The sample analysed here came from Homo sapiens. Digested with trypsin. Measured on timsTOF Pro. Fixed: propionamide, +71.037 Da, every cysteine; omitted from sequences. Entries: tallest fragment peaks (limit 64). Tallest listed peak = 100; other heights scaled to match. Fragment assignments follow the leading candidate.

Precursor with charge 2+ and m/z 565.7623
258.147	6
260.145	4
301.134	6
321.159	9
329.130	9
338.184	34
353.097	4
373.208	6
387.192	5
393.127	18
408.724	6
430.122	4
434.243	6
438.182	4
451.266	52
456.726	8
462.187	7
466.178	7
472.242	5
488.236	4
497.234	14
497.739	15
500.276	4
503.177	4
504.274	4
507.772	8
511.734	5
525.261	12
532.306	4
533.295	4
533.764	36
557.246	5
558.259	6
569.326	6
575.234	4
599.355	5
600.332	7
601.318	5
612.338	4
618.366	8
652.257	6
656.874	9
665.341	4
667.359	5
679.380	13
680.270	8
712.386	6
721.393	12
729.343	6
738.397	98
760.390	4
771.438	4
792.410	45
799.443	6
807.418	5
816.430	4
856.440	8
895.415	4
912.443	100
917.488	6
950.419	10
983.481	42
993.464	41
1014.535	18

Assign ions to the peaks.
338.184 → y2 +YR
451.266 → y3 +L
738.397 → y5 +CL
912.443 → y6 +C
456.726 → y6^2
983.481 → y7 +A
393.127 → b3 +M(ox)AC
321.159 → y2-NH3
434.243 → y3-NH3
895.415 → y6-NH3
329.130 → b3-CH4SO
503.177 → b4-CH4SO
729.343 → b6-CH4SO
533.764 → precursor-CH4SO^2
557.246 → precursor-NH3^2
462.187 → CCL internal

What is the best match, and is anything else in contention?
#1 M(ox)ACCLLYR	confident, 99%

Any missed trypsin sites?
Missed sites: 0.

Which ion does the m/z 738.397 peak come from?
At m/z 738.397 the ion is y5, which denotes the last 5 residues (CLLYR), charge 1+.

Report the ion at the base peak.
That peak, m/z 912.443, is y6: the last 6 residues (CCLLYR), charge 1+.

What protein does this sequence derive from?
Tubulin alpha chain-like 3 (TUBAL3, A6NHL2), residues 320 to 327 (other genes whose proteins hold it: 4).